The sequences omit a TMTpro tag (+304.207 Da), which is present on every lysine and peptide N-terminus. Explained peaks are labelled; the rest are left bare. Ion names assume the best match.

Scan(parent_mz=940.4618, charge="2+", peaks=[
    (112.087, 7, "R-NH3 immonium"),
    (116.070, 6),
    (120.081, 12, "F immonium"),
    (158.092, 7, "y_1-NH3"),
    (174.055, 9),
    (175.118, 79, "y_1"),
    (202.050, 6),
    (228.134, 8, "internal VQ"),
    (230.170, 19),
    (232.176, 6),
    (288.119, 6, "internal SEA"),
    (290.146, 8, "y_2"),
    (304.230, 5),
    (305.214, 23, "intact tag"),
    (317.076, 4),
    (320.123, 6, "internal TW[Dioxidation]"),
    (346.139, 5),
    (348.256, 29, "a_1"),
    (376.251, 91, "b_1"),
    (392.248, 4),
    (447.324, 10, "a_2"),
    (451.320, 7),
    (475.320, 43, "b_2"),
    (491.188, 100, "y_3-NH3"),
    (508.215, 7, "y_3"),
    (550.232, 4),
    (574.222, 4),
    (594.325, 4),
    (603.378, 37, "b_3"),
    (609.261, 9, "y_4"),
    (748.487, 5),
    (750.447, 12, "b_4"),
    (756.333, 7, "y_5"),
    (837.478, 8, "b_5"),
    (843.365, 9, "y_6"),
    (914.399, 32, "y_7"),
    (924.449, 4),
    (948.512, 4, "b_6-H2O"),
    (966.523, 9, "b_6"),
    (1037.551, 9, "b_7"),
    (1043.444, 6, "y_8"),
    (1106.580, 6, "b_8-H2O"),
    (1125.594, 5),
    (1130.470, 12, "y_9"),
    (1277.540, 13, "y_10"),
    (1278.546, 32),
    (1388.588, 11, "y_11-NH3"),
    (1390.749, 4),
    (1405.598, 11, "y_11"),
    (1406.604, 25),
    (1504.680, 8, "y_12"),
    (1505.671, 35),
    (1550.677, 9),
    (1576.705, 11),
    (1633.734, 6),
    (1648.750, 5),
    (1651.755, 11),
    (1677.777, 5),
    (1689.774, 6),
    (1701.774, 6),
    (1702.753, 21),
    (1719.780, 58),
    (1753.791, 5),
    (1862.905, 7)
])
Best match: AVQFSEASFTW[Dioxidation]DR
Reliability: 90%
Chemical formula: C78[13C]7H123N19[15N]2O27 | Theoretical neutral mass: 1878.9073 Da | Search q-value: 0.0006 | Neutral mass: 1878.909 Da | Residues whose order the peaks leave open: none

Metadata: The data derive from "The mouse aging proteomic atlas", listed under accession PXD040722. The material is from Mus musculus. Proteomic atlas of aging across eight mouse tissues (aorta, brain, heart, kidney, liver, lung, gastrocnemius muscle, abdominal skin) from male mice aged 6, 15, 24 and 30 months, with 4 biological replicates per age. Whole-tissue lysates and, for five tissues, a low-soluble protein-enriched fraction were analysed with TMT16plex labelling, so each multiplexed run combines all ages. Recorded for this sample: strain: C57BL/6J; genotype: wild type; mixed in run: ages 6, 15, 24 and 30 months. Protein cleavage by trypsin. Mass spectrometer: Orbitrap Fusion Lumos.